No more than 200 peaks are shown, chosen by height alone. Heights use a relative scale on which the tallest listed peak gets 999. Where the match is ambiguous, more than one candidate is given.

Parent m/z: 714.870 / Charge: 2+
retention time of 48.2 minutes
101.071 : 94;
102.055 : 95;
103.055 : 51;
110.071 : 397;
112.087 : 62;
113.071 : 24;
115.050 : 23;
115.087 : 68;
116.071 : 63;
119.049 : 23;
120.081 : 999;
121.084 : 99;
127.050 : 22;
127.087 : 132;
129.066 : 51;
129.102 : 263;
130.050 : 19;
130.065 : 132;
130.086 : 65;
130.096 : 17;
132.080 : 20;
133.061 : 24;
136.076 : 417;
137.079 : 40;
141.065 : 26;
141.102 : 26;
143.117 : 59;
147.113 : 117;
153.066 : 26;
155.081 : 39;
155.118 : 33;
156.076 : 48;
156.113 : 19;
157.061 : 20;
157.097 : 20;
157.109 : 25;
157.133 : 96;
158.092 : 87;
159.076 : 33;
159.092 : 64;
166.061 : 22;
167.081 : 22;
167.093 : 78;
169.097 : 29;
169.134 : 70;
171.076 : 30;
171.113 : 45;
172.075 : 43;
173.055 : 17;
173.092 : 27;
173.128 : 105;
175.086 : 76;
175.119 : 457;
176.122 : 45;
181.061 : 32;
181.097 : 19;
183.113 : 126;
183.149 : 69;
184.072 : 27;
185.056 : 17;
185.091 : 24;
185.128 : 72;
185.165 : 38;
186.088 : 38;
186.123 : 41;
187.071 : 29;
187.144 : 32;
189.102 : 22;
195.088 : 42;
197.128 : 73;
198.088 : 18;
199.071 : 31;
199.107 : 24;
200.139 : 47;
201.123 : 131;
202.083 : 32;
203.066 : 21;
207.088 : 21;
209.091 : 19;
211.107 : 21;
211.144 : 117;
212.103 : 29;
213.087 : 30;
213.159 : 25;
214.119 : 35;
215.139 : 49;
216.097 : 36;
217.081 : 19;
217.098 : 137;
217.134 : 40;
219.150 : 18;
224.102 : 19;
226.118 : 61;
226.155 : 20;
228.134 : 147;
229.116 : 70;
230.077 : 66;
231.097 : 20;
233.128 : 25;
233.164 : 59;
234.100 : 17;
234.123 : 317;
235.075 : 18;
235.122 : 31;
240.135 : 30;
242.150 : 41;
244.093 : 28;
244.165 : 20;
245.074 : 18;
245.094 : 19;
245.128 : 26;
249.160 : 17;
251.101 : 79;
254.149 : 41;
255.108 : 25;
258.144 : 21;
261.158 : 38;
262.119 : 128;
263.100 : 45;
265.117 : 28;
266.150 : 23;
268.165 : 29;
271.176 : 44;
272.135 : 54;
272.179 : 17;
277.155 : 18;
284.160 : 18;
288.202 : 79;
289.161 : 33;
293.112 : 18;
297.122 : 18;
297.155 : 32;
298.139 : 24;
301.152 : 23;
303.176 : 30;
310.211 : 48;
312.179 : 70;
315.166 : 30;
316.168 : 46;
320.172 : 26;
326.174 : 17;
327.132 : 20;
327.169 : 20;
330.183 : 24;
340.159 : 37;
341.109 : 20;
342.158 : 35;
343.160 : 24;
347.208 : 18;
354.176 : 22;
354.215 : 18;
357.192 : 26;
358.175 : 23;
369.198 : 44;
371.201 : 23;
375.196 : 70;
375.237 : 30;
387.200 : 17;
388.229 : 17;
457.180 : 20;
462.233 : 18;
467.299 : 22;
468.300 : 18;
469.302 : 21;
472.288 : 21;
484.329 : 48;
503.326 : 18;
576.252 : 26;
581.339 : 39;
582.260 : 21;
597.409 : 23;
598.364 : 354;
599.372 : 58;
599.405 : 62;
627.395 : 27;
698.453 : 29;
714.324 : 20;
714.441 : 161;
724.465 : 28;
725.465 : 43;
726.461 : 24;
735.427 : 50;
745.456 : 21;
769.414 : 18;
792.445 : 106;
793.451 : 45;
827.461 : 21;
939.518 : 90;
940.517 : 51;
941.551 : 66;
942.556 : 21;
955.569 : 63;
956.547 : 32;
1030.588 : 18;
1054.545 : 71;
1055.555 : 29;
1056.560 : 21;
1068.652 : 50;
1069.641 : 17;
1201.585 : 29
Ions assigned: y(1) +R (175.119), y(2) +N (289.161), y(3) +V (388.229), y(5) +PL (598.364), y(6) +H (735.427), y(7) +G (792.445), y(8) +F (939.518), y(9) +D (1054.545), b(2) +GG (115.050), b(3) +L (228.134), b(4) +F (375.196), y(1)-H2O (157.109), y(1)-NH3 (158.092), y(2)-NH3 (272.135), y(3)-NH3 (371.201), y(5)-NH3 (581.339), b(4)-H2O (357.192), a(3) (200.139), a(4) (347.208), int PLV (310.211), int FGH (342.158), int DFGH (457.180), imm. H (110.071), imm. R-NH3 (112.087), imm. F (120.081), imm. F isotope (121.084), y(1) isotope (176.122), y(5) isotope (599.372), y(7) isotope (793.451), y(8) isotope (940.517), y(9) isotope (1055.555), y(9) 2nd isotope (1056.560)
Proposed peptide: GGLFDFGHPLVNR (prob. 99%)
PTMs: none
Theoretical neutral mass: 1427.7310 Da
Matched intensity: 33%
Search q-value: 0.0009
Neutral mass: 1427.725 Da

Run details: Enzymatic digestion was performed using trypsin. Fragmentation technique: HCD.